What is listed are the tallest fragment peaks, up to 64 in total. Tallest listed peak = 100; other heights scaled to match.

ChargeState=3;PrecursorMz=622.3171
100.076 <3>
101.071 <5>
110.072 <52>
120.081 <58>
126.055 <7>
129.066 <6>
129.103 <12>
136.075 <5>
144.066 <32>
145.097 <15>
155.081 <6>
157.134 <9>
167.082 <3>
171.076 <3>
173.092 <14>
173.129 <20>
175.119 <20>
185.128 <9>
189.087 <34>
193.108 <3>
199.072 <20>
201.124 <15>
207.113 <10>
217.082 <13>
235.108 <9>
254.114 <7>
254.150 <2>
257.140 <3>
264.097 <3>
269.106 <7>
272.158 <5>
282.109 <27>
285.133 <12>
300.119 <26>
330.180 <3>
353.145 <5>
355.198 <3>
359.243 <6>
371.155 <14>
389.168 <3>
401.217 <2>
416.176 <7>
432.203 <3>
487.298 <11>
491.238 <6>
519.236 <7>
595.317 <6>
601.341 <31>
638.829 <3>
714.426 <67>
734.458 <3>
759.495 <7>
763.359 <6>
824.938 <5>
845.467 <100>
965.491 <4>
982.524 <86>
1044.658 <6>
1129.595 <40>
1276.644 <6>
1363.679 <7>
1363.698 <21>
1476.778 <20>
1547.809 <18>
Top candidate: DTTALSFFHMLNGAALR (0.99)
Modified residues: none | Molecular formula: C83H129N23O24S | Calculated mass: 1863.9302 Da | Precursor error: -0.4 ppm | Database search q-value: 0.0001 | Protein match: Leucine-rich PPR motif-containing protein, mitochondrial (LRPPRC, P42704) | Order not fixed by the main ion series: D1-T2, G13-A14, A15-L16
Explained peaks: 101.071 is internal GA-CO, 110.072 is immonium H, 120.081 is immonium F, 129.066 is internal GA, 145.097 is internal TA-CO, 155.081 is internal TA-H2O, 157.134 is internal AL-CO, 173.092 is internal TA, 173.129 is internal LS-CO, 175.119 is y1+, 185.128 is internal AL, 189.087 is a2+, 199.072 is b2-H2O+, 201.124 is internal LS, 207.113 is internal SF-CO, 217.082 is b2+, 235.108 is internal SF, 254.150 is internal ALS-H2O, 257.140 is internal FH-CO, 269.106 is internal HM, 272.158 is internal ALS, 285.133 is internal FH, 300.119 is b3-H2O+, 359.243 is y3+, 371.155 is b4-H2O+, 389.168 is b4+, 416.176 is internal FHM, 432.203 is internal FFH, 487.298 is y5+, 519.236 is internal SFFH, 601.341 is y6+, 638.829 is y11++, 714.426 is y7+, 824.938 is y15++, 845.467 is y8+, 965.491 is y9-NH3+, 982.524 is y9+, 1129.595 is y10+, 1363.698 is y12+, 1476.778 is y13+, 1547.809 is y14+

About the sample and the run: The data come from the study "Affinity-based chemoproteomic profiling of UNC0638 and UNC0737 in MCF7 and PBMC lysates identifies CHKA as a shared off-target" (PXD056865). Biological source: Homo sapiens. Affinity-based chemoproteomics was used to find protein targets of the G9a/GLP inhibitor UNC0638 and its inactive control UNC0737. A biotinylated UNC0638 analogue on streptavidin beads enriched binders from MCF7 or PBMC lysates pre-incubated with DMSO, UNC0638 or UNC0737 as competitors. Sample details: strain: MCF7; material: whole cell lysate; extract: affinity pull-down on immobilised UNC0965 (biotinylated UNC0638). Protease for the digest: trypsin. Run on Q Exactive. Note that fragments of known charge are reported as if singly charged.